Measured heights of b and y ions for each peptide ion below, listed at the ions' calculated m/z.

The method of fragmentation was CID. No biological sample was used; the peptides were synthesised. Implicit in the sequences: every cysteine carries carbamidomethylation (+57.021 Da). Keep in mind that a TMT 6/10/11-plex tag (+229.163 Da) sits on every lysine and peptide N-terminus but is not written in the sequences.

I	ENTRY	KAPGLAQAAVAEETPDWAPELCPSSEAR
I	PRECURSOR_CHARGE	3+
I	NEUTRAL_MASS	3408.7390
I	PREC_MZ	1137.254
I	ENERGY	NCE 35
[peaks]
Ion at 462.23, int. 1.4 y(4); Ion at 463.32, int. 1.4 b(5) 2+; Ion at 524.74, int. 1.4 y(9) 2+; Ion at 562.86, int. 8.1 b(7) 2+; Ion at 573.27, int. 1.4 y(10) 2+;
Ion at 587.43, int. 4.1 b(1); Ion at 598.38, int. 9.5 b(8) 2+; Ion at 608.78, int. 1.4 y(11) 2+; Ion at 633.90, int. 21.6 b(9) 2+; Ion at 646.32, int. 25.7 y(6);
Ion at 658.47, int. 4.1 b(2); Ion at 683.43, int. 29.7 b(10) 2+; Ion at 718.95, int. 20.3 b(11) 2+; Ion at 759.34, int. 2.7 y(13) 2+; Ion at 783.47, int. 18.9 b(12) 2+;
Ion at 806.35, int. 24.3 y(7); Ion at 807.86, int. 13.5 y(14) 2+; Ion at 812.54, int. 2.7 b(4); Ion at 848.00, int. 33.8 b(13) 2+; Ion at 858.39, int. 9.5 y(15) 2+;
Ion at 898.52, int. 100.0 b(14) 2+; Ion at 919.43, int. 10.8 y(8); Ion at 922.91, int. 2.7 y(16) 2+; Ion at 925.62, int. 4.1 b(5); Ion at 947.05, int. 6.8 b(15) 2+;
Ion at 987.43, int. 6.8 y(17) 2+; Ion at 996.66, int. 8.1 b(6); Ion at 1004.56, int. 39.2 b(16) 2+; Ion at 1022.95, int. 5.4 y(18) 2+; Ion at 1048.47, int. 5.4 y(9);
Ion at 1072.48, int. 6.8 y(19) 2+; Ion at 1097.60, int. 52.7 b(17) 2+; Ion at 1108.00, int. 10.8 y(20) 2+; Ion at 1124.72, int. 10.8 b(7); Ion at 1143.52, int. 2.7 y(21) 2+;
Ion at 1145.53, int. 71.6 y(10); Ion at 1181.64, int. 2.7 b(19) 2+; Ion at 1195.76, int. 4.1 b(8); Ion at 1207.55, int. 2.7 y(22) 2+; Ion at 1216.56, int. 29.7 y(11);
Ion at 1243.07, int. 1.4 y(23) 2+; Ion at 1246.17, int. 8.1 b(20) 2+; Ion at 1266.79, int. 6.8 b(9); Ion at 1299.61, int. 2.7 y(24) 2+; Ion at 1302.71, int. 37.8 b(21) 2+;
Ion at 1328.12, int. 2.7 y(25) 2+; Ion at 1365.86, int. 13.5 b(10); Ion at 1376.65, int. 2.7 y(26) 2+; Ion at 1382.72, int. 45.9 b(22) 2+; Ion at 1402.64, int. 13.5 y(12);
Ion at 1412.17, int. 2.7 y(27) 2+; Ion at 1431.25, int. 2.7 b(23) 2+; Ion at 1436.90, int. 6.8 b(11); Ion at 1474.77, int. 4.1 b(24) 2+; Ion at 1517.67, int. 6.8 y(13);
Ion at 1565.94, int. 4.1 b(12); Ion at 1582.80, int. 9.5 b(26) 2+; Ion at 1614.72, int. 48.7 y(14); Ion at 1618.32, int. 16.2 b(27) 2+; Ion at 1694.98, int. 5.4 b(13);
Ion at 1715.77, int. 8.1 y(15); Ion at 1796.03, int. 10.8 b(14); Ion at 1844.81, int. 4.1 y(16); Ion at 1973.85, int. 2.7 y(17)

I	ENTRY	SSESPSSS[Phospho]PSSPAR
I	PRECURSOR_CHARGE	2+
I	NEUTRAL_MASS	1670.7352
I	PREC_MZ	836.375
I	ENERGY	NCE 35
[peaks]
Ion at 317.20, int. 2.0 b(1); Ion at 343.21, int. 14.0 y(3); Ion at 404.23, int. 2.0 b(2); Ion at 430.24, int. 10.0 y(4); Ion at 533.28, int. 16.0 b(3);
Ion at 614.33, int. 100.0 y(6); Ion at 620.31, int. 17.0 b(4); Ion at 634.76, int. 1.0 y(12) 2+; Ion at 717.36, int. 7.0 b(5); Ion at 781.32, int. 6.0 y(7);
Ion at 804.39, int. 25.0 b(6); Ion at 868.36, int. 1.0 y(8); Ion at 891.43, int. 4.0 b(7); Ion at 955.39, int. 5.0 y(9); Ion at 1052.44, int. 8.0 y(10);
Ion at 1058.42, int. 1.0 b(8); Ion at 1139.47, int. 6.0 y(11); Ion at 1355.55, int. 1.0 y(13); Ion at 1497.63, int. 2.0 b(13)

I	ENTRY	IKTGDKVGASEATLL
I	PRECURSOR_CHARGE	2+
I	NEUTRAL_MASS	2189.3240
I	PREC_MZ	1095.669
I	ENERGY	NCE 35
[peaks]
Ion at 700.51, int. 4.0 b(2); Ion at 715.47, int. 7.0 b(7) 2+; Ion at 743.98, int. 7.0 b(8) 2+; Ion at 779.50, int. 12.0 b(9) 2+; Ion at 801.56, int. 5.0 b(3);
Ion at 823.02, int. 9.0 b(10) 2+; Ion at 858.58, int. 2.0 b(4); Ion at 887.54, int. 38.0 b(11) 2+; Ion at 923.06, int. 33.0 b(12) 2+; Ion at 924.55, int. 4.0 y(14) 2+;
Ion at 973.61, int. 100.0 b(5); Ion at 1030.12, int. 29.0 b(14) 2+; Ion at 1217.73, int. 31.0 y(10); Ion at 1330.87, int. 3.0 b(6); Ion at 1332.76, int. 1.0 y(11);
Ion at 1389.78, int. 3.0 y(12); Ion at 1429.93, int. 4.0 b(7); Ion at 1490.83, int. 3.0 y(13); Ion at 1557.99, int. 2.0 b(9); Ion at 1848.08, int. 2.0 y(14)

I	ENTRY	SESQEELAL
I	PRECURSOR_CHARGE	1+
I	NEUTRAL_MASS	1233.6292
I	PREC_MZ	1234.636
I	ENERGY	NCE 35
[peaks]
Ion at 446.24, int. 4.0 b(2); Ion at 533.28, int. 3.0 b(3); Ion at 661.34, int. 9.0 b(4); Ion at 790.38, int. 22.0 b(5); Ion at 919.42, int. 63.0 b(6);
Ion at 1032.50, int. 85.0 b(7); Ion at 1103.54, int. 100.0 b(8)

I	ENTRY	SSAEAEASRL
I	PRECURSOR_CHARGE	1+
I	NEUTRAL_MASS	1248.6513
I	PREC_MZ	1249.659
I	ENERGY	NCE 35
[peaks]
Ion at 404.23, int. 4.0 b(2); Ion at 446.27, int. 28.0 y(4); Ion at 475.27, int. 11.0 b(3); Ion at 575.31, int. 5.0 y(5); Ion at 604.31, int. 32.0 b(4);
Ion at 646.35, int. 79.0 y(6); Ion at 675.35, int. 31.0 b(5); Ion at 775.39, int. 5.0 y(7); Ion at 804.39, int. 70.0 b(6); Ion at 846.43, int. 12.0 y(8);
Ion at 875.43, int. 41.0 b(7); Ion at 933.46, int. 11.0 y(9); Ion at 962.46, int. 32.0 b(8); Ion at 1118.56, int. 100.0 b(9)

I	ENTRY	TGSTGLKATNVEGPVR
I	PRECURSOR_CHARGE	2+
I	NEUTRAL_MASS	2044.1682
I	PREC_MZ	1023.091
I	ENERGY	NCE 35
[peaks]
Ion at 331.22, int. 3.0 b(1); Ion at 371.24, int. 3.0 y(3); Ion at 388.24, int. 3.0 b(2); Ion at 428.26, int. 70.0 y(4); Ion at 475.27, int. 6.0 b(3);
Ion at 557.30, int. 7.0 y(5); Ion at 576.32, int. 5.0 b(4); Ion at 587.86, int. 1.0 b(8) 2+; Ion at 633.34, int. 8.0 b(5); Ion at 638.39, int. 3.0 b(9) 2+;
Ion at 650.38, int. 8.0 y(10) 2+; Ion at 656.37, int. 6.0 y(6); Ion at 695.41, int. 13.0 b(10) 2+; Ion at 706.92, int. 3.0 y(11) 2+; Ion at 735.44, int. 8.0 y(12) 2+;
Ion at 744.94, int. 9.0 b(11) 2+; Ion at 746.42, int. 8.0 b(6); Ion at 770.42, int. 13.0 y(7); Ion at 785.96, int. 7.0 y(13) 2+; Ion at 809.46, int. 23.0 b(12) 2+;
Ion at 829.48, int. 8.0 y(14) 2+; Ion at 837.97, int. 7.0 b(13) 2+; Ion at 857.99, int. 24.0 y(15) 2+; Ion at 871.46, int. 16.0 y(8); Ion at 886.50, int. 6.0 b(14) 2+;
Ion at 936.04, int. 30.0 b(15) 2+; Ion at 942.50, int. 28.0 y(9); Ion at 1103.68, int. 26.0 b(7); Ion at 1174.72, int. 14.0 b(8); Ion at 1275.77, int. 6.0 b(9);
Ion at 1299.76, int. 16.0 y(10); Ion at 1389.81, int. 14.0 b(10); Ion at 1412.84, int. 4.0 y(11); Ion at 1469.86, int. 19.0 y(12); Ion at 1488.88, int. 15.0 b(11);
Ion at 1570.91, int. 8.0 y(13); Ion at 1617.92, int. 100.0 b(12); Ion at 1657.94, int. 3.0 y(14); Ion at 1674.94, int. 7.0 b(13); Ion at 1714.96, int. 16.0 y(15);
Ion at 1772.00, int. 1.0 b(14); Ion at 1871.06, int. 21.0 b(15)

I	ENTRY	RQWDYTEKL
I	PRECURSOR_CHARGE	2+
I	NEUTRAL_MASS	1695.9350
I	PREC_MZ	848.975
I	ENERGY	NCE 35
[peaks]
Ion at 386.27, int. 6.0 b(1); Ion at 489.36, int. 15.0 y(2); Ion at 514.33, int. 2.0 b(2); Ion at 618.40, int. 4.0 y(3); Ion at 700.41, int. 3.0 b(3);
Ion at 719.45, int. 5.0 y(4); Ion at 783.43, int. 29.0 b(8) 2+; Ion at 815.44, int. 100.0 b(4); Ion at 882.51, int. 97.0 y(5); Ion at 978.50, int. 2.0 b(5);
Ion at 997.54, int. 6.0 y(6); Ion at 1079.55, int. 1.0 b(6); Ion at 1183.62, int. 5.0 y(7); Ion at 1208.59, int. 15.0 b(7); Ion at 1311.68, int. 8.0 y(8)